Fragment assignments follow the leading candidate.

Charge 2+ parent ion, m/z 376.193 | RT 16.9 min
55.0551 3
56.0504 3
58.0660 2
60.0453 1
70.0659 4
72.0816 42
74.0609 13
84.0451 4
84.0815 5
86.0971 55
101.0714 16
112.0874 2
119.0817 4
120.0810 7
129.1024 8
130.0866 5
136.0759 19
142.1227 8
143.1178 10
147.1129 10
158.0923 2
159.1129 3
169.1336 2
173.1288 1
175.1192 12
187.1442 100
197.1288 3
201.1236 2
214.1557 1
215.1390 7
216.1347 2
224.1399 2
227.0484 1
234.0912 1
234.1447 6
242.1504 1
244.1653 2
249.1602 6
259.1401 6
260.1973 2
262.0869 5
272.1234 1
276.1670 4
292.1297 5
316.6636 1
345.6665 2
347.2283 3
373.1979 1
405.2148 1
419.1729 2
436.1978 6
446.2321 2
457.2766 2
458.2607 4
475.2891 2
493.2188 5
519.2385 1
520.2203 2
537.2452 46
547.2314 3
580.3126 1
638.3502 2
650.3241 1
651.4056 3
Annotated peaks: y1 147.1129, y2 234.1447, y4 436.1978, y5 537.2452, y6 650.3241, b2 215.1390, y1-18 129.1024, y1-17 130.0866, y2-18 216.1347, y4-17 419.1729, y5-18 519.2385, y5-17 520.2203, y6-18^2 316.6636, b2-18 197.1288, a1 74.0609, a2 187.1442, immonium S 60.0453, immonium K-17 84.0815, immonium L/I 86.0971
Possible identities:
#1 TITSDSK (firm, 99%)
Molecular formula: C30H54N8O14
Theoretical neutral mass: 750.3759 Da
Intensity explained: 56%
Bonds covered: 5 of 6
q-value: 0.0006
Species: Felis catus
Order not fixed by the main ion series: S4-D5

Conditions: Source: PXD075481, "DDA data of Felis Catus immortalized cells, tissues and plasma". Sample source (organism): Felis catus. Recorded for this sample: material: brain tissue; health: healthy. Digestion: trypsin. Instrument: Q Exactive HF (fragmentation by HCD).